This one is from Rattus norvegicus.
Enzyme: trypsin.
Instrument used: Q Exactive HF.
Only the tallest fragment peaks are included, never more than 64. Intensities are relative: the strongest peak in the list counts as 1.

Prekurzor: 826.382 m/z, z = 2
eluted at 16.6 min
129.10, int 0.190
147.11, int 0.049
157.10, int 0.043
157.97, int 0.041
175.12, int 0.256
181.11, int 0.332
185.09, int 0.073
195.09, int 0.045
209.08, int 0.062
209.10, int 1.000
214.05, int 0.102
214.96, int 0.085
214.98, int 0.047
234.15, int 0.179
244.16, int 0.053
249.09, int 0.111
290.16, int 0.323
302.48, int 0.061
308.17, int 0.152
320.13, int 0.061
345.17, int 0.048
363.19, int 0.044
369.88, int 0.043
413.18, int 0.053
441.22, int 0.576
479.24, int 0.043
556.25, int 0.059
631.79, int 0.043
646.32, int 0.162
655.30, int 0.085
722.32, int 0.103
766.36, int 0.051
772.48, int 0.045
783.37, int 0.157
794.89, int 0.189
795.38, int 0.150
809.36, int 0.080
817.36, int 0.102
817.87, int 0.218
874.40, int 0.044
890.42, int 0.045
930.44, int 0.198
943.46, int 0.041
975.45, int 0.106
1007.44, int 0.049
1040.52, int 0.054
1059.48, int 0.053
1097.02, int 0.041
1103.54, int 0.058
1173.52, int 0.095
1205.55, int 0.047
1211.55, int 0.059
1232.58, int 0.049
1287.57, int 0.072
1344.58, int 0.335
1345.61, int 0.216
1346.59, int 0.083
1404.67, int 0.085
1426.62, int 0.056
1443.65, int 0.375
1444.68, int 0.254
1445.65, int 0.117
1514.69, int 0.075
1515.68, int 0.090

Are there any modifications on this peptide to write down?
None to report.

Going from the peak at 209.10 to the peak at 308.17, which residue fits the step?
The residue matching the gap of 99.07 is valine (V), residue mass 99.07.

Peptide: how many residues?
Residue count: 15.

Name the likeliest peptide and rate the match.
1) HAVGNNEFGAVDHER - 99%

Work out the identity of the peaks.
175.12 -> y1, 441.22 -> y3, 556.25 -> y4, 655.30 -> y5, 783.37 -> y7, 930.44 -> y8, 1059.48 -> y9, 1173.52 -> y10, 1287.57 -> y11, 1344.58 -> y12, 1443.65 -> y13, 1514.69 -> y14, 209.10 -> b2, 308.17 -> b3, 479.24 -> b5, 722.32 -> b7, 1211.55 -> b12, 1426.62 -> y13-NH3, 290.16 -> b3-H2O, 181.11 -> a2, 817.36 -> precursor-H2O^2, 817.87 -> precursor-NH3^2, 129.10 -> internal VG-CO, 157.10 -> internal VG, 1515.68 -> y14 isotope
Another precursor seems to contribute: TM[Oxidation]ATEKTNNPWESK, charge 2, m/z 826.88; its peaks: 147.11 -> y1, 234.15 -> y2, 249.09 -> b2, 320.13 -> b3, 363.19 -> y3, 646.32 -> y5, 975.45 -> y8, 1007.44 -> b9, 1103.54 -> y9, 1232.58 -> y10, 1404.67 -> y12